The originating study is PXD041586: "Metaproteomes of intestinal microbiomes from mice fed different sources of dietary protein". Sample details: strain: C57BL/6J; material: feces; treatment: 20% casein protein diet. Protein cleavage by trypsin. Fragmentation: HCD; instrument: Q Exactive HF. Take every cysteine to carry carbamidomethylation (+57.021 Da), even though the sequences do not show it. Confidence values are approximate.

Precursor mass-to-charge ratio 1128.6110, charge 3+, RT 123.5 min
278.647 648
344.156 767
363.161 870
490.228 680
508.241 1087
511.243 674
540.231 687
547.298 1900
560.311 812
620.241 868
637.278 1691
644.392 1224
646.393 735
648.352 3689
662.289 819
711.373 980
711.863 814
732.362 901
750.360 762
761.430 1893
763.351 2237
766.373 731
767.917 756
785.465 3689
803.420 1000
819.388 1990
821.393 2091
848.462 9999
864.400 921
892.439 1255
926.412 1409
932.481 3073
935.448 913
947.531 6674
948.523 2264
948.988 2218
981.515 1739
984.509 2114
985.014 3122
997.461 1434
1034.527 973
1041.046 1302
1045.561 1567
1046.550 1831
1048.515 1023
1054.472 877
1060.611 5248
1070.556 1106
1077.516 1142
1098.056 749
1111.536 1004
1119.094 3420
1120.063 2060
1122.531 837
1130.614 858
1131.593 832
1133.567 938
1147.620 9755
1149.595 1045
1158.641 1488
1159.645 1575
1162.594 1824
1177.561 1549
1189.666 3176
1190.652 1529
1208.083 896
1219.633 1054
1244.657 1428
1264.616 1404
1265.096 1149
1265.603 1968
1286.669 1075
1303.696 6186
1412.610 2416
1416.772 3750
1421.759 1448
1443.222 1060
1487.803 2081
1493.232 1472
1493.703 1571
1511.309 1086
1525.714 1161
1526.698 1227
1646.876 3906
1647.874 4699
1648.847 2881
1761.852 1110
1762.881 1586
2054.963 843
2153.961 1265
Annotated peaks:
363.161	b3
540.231	b5-NH3
547.298	y4
637.278	internal PPPSEE
648.352	y5
711.373	b13-NH3^2
761.430	y6
766.373	b7-H2O
848.462	y7
892.439	b16^2
947.531	y8
948.988	b17^2
984.509	b18^2
985.014	b18^2 iso1
1034.527	b9
1041.046	b19^2
1060.611	y9
1070.556	y19^2
1098.056	b20^2
1119.094	y20^2
1130.614	b10-NH3
1147.620	b10
1162.594	b21^2
1189.666	y10
1244.657	b11
1286.669	y11-NH3
1303.696	y11
1416.772	y12
1421.759	b13-NH3
1487.803	y13
1511.309	y27^2
Best hit: NTFPPQVHLLPPPSEELALNELVSLTCLVR [50%]; or NTFPPQVHLIPPPSEELALNELVSLTCLVR [50%]
Measured neutral mass: 3382.811 Da